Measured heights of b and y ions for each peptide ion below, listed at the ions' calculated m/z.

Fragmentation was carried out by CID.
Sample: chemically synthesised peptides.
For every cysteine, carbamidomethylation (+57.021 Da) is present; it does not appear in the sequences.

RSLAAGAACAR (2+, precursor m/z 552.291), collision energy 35
175.119	21 = y1
244.140	5 = b2
246.156	9 = y2
250.153	1 = b5(2+)
278.664	1 = b6(2+)
303.145	4 = y6(2+)
314.182	8 = b7(2+)
349.701	11 = b8(2+)
357.224	6 = b3
374.182	1 = y8(2+)
406.187	5 = y3
428.262	17 = b4
429.716	8 = b9(2+)
465.235	1 = b10(2+)
474.240	1 = y10(2+)
477.224	12 = y4
499.299	23 = b5
548.261	2 = y5
556.320	10 = b6
605.282	32 = y6
627.357	49 = b7
676.320	35 = y7
698.394	63 = b8
747.357	30 = y8
858.425	35 = b9
860.441	45 = y9
929.462	55 = b10
947.473	100 = y10

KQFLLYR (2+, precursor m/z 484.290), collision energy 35
175.119	2 = y1
257.161	4 = b2
259.160	1 = b4(2+)
282.679	1 = y4(2+)
338.182	9 = y2
356.213	1 = y5(2+)
397.234	1 = b6(2+)
404.229	2 = b3
420.242	3 = y6(2+)
451.266	9 = y3
517.313	2 = b4
564.350	10 = y4
630.397	3 = b5
711.419	65 = y5
793.461	2 = b6
839.477	100 = y6

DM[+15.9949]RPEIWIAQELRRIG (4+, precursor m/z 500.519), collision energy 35
167.780	1 = y4(3+)
173.116	1 = y3(2+)
189.123	3 = y2
205.475	1 = y5(3+)
210.089	1 = b3(2+)
248.489	1 = y6(3+)
251.166	1 = y4(2+)
263.070	1 = b2
291.175	1 = y7(3+)
307.708	6 = y5(2+)
314.854	3 = y8(3+)
323.137	5 = b5(2+)
345.224	4 = y3
352.549	8 = y9(3+)
372.230	5 = y6(2+)
379.679	11 = b6(2+)
414.575	22 = y10(3+)
419.171	4 = b3
436.259	16 = y7(2+)
452.270	7 = y11(3+)
471.778	49 = y8(2+)
472.718	94 = b7(2+)
495.284	1 = y12(3+)
516.224	1 = b4
527.635	6 = y13(3+)
528.320	100 = y9(2+)
529.260	18 = b8(2+)
564.779	3 = b9(2+)
579.669	22 = y14(3+)
604.318	3 = b14(3+)
614.410	2 = y5
621.359	55 = y10(2+)
628.681	6 = y15(3+)
628.808	6 = b10(2+)
642.012	2 = b15(3+)
645.266	17 = b5
677.901	6 = y11(2+)
693.330	5 = b11(2+)
742.423	3 = y12(2+)
743.452	2 = y6
749.872	1 = b12(2+)
758.350	22 = b6
790.949	2 = y13(2+)
871.511	1 = y7
942.517	1 = y15(2+)
942.548	1 = y8
944.429	5 = b7
1055.632	1 = y9
1057.514	1 = b8
1128.551	1 = b9

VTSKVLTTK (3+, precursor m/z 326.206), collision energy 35
147.113	2 = y1
175.108	1 = y3(2+)
201.123	16 = b2
208.629	1 = b4(2+)
231.650	2 = y4(2+)
248.160	7 = y2
258.163	1 = b5(2+)
281.184	3 = y5(2+)
288.155	1 = b3
314.705	26 = b6(2+)
345.231	2 = y6(2+)
349.208	9 = y3
365.229	1 = b7(2+)
388.747	75 = y7(2+)
415.753	1 = b8(2+)
416.250	3 = b4
439.271	100 = y8(2+)
462.292	4 = y4
515.319	2 = b5
561.361	3 = y5
628.403	1 = b6
689.456	1 = y6

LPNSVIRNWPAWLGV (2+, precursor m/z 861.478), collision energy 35
288.192	2 = y3
325.187	1 = b3
412.219	2 = b4
474.271	7 = y4
511.287	6 = b5
540.801	1 = b9(2+)
545.308	2 = y5
589.327	3 = b10(2+)
606.338	2 = y10(2+)
624.372	19 = b6
624.846	19 = b11(2+)
642.361	60 = y6
699.388	1 = y12(2+)
717.886	100 = b12(2+)
756.410	2 = y13(2+)
774.428	89 = b13(2+)
780.473	13 = b7
802.938	34 = b14(2+)
804.936	15 = y14(2+)
828.440	9 = y7
894.516	10 = b8
942.483	3 = y8
1080.595	89 = b9
1098.584	16 = y9
1177.648	4 = b10
1211.668	17 = y10
1248.685	31 = b11
1310.737	2 = y11
1397.769	2 = y12
1434.764	14 = b12
1511.812	2 = y13
1547.848	1 = b13

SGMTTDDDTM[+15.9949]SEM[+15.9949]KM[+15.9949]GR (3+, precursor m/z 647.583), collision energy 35
232.140	1 = y2
254.139	1 = y4(2+)
276.101	3 = b3
327.657	2 = y5(2+)
377.149	6 = b4
379.176	1 = y3
392.178	1 = y6(2+)
435.694	2 = y7(2+)
478.197	2 = b5
507.271	1 = y4
509.212	1 = y8(2+)
559.736	6 = y9(2+)
617.249	5 = y10(2+)
654.306	1 = y5
674.763	11 = y11(2+)
708.250	1 = b7
732.276	35 = y12(2+)
781.786	1 = b14(2+)
782.800	56 = y13(2+)
783.349	56 = y6
823.277	1 = b8
833.324	100 = y14(2+)
855.304	1 = b15(2+)
870.381	1 = y7
883.815	1 = b16(2+)
898.844	14 = y15(2+)
924.325	1 = b9
927.355	2 = y16(2+)
1071.360	1 = b10
1118.464	1 = y9
1233.491	1 = y10

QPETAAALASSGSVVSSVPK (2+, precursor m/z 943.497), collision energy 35
343.234	4 = y3
355.161	2 = b3
430.266	6 = y4
456.209	1 = b4
517.280	29 = y11(2+)
517.298	29 = y5
527.246	2 = b5
598.283	5 = b6
609.340	1 = y13(2+)
616.366	19 = y6
669.320	8 = b7
680.378	1 = y15(2+)
715.435	7 = y7
766.420	7 = y17(2+)
782.404	18 = b8
802.467	15 = y8
830.941	2 = y18(2+)
853.441	25 = b9
859.488	53 = y9
879.468	7 = y19(2+)
946.520	1 = y10
1027.505	6 = b11
1033.552	100 = y11
1084.527	3 = b12
1104.589	97 = y12
1171.559	4 = b13
1217.674	53 = y13
1270.627	7 = b14
1288.711	35 = y14
1359.748	23 = y15
1369.696	16 = b15
1430.785	5 = y16
1456.728	6 = b16
1531.833	3 = y17
1543.760	3 = b17
1642.828	12 = b18
1660.875	4 = y18
1739.881	1 = b19

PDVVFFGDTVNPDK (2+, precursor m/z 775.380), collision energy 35
213.087	1 = b2
262.140	2 = y2
312.155	30 = b3
359.193	21 = y3
394.693	1 = y7(2+)
411.224	20 = b4
423.204	1 = y8(2+)
473.235	16 = y4
558.292	20 = b5
570.272	1 = y10(2+)
572.304	5 = y5
619.806	1 = y11(2+)
669.340	1 = y12(2+)
673.352	14 = y6
705.361	26 = b6
762.382	4 = b7
788.378	10 = y7
845.400	71 = y8
877.409	9 = b8
978.457	3 = b9
992.468	80 = y9
1077.525	7 = b10
1139.537	100 = y10
1191.568	18 = b11
1238.605	30 = y11
1288.621	1 = b12
1337.674	8 = y12
1403.648	8 = b13
1452.701	2 = y13